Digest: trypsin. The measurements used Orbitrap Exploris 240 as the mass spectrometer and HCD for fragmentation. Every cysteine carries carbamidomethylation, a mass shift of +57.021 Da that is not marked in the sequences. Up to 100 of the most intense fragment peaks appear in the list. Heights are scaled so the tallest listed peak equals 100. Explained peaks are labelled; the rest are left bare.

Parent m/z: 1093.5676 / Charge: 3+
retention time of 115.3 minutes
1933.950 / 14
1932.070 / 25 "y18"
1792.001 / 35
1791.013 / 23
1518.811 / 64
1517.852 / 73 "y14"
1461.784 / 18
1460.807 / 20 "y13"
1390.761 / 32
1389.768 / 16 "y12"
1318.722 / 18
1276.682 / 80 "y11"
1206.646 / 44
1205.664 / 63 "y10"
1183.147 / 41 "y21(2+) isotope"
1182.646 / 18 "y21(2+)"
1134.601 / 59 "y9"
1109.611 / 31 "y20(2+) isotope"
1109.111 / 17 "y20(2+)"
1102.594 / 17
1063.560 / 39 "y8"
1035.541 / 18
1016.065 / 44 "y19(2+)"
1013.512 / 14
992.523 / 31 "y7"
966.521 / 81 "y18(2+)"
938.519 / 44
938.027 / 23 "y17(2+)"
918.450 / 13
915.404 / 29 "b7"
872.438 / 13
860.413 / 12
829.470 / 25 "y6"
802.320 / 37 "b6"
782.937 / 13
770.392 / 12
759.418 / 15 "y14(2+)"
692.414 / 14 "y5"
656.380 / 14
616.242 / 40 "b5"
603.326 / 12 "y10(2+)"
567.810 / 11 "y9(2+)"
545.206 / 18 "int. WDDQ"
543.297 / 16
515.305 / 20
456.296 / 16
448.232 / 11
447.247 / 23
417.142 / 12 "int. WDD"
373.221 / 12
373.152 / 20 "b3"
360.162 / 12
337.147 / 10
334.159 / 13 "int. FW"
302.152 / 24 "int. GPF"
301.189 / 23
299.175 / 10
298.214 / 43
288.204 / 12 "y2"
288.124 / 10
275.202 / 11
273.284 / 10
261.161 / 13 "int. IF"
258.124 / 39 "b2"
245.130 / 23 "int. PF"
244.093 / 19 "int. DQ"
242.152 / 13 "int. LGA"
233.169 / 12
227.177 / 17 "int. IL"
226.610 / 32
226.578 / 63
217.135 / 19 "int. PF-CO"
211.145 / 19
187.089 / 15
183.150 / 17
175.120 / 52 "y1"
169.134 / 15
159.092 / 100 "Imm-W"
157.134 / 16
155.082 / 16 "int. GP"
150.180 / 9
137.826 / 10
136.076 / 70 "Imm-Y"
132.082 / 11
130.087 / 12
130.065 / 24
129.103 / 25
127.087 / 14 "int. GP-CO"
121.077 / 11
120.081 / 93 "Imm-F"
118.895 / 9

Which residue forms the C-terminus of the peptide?
Arginine (R).

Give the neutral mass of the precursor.
The calculation (m/z − 1.00728) × 3 returns 3277.681 Da.

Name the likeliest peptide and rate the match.
AWDDQWIFWVGPFLGALAAAAYHQYILR - very high

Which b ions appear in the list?
b2, b3, b5, b6 and b7.

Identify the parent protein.
Aquaporin PIP2-7 (PIP2-7, P93004), residues 237 to 264 (other genes whose proteins hold it: 1).